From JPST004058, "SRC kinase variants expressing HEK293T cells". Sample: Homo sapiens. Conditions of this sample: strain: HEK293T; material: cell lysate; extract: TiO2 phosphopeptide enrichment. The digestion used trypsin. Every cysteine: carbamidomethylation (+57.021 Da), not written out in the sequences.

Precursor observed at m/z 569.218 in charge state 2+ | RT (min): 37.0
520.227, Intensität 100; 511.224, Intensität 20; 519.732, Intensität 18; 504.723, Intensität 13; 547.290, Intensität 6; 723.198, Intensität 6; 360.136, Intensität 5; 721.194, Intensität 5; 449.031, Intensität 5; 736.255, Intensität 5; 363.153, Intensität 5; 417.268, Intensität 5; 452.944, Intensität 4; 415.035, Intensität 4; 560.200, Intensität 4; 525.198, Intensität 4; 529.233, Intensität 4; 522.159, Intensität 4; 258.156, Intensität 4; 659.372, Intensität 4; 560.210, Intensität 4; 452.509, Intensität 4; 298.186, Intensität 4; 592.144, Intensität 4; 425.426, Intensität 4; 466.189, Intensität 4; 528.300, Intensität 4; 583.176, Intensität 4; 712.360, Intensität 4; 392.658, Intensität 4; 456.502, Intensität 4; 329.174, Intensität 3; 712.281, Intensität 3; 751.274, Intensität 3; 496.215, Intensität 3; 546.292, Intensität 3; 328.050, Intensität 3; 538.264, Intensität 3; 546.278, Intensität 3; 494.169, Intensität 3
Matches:
1. RTS[Phospho]S[Phospho]EELR, probability 0.70
2. RT[Phospho]SS[Phospho]EELR, probability 0.10
3. RT[Phospho]S[Phospho]SEELR, probability 0.05
The fragments leave the site open.
Source protein: SLAIN motif-containing protein 2 (SLAIN2, Q9P270); Taxon: Homo sapiens; Measured neutral mass: 1136.421 Da
Fragment ions (top candidate): parent-H3PO4²⁺ 520.227 | b5 721.194 | b2 258.156 | parent-H2O²⁺ 560.210 | b4 592.144 | y4 546.292 | b4-H3PO4 494.169